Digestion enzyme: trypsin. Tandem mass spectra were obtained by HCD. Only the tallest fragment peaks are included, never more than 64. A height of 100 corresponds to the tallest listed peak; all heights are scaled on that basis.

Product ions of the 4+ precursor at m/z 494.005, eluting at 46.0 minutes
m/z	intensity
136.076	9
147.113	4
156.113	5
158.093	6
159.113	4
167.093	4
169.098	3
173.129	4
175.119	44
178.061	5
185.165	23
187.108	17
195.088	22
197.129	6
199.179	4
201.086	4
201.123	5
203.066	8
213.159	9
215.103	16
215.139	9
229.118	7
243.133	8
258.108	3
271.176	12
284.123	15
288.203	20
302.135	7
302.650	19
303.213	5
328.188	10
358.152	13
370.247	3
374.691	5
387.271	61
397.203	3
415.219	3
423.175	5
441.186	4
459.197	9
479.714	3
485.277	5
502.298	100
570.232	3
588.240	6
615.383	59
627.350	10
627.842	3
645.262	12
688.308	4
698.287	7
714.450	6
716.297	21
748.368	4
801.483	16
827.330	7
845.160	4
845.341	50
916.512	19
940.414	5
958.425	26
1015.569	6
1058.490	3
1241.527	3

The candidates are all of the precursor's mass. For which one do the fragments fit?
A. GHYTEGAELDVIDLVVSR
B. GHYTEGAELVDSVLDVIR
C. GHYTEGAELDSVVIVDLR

The answer is B.

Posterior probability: 0.98
Annotated peaks:
immonium Y: 136.076
y1-17: 158.093
int(SV-28): 159.113
a2: 167.093
int(SV-18): 169.098
y1: 175.119
int(LV-28): 185.165
int(SV): 187.108
b2: 195.088
int(AE): 201.086
int(LD-28): 201.123
int(DS): 203.066
int(LV): 213.159
int(VD): 215.103
int(EL-28): 215.139
int(LD): 229.118
int(EL): 243.133
int(EGA): 258.108
y2-17: 271.176
int(VDS-18): 284.123
y2: 288.203
int(VDS): 302.135
int(LVD): 328.188
b3: 358.152
y3-17: 370.247
y3: 387.271
int(LVDS): 415.219
b8(2+): 423.175
b4-18: 441.186
b4: 459.197
b9(2+): 479.714
y4: 502.298
b5-18: 570.232
b5: 588.240
y5: 615.383
b6: 645.262
a7: 688.308
b7-18: 698.287
y6: 714.450
b7: 716.297
y7: 801.483
b8-18: 827.330
b8: 845.341
y8: 916.512
b9-18: 940.414
b9: 958.425
y9: 1015.569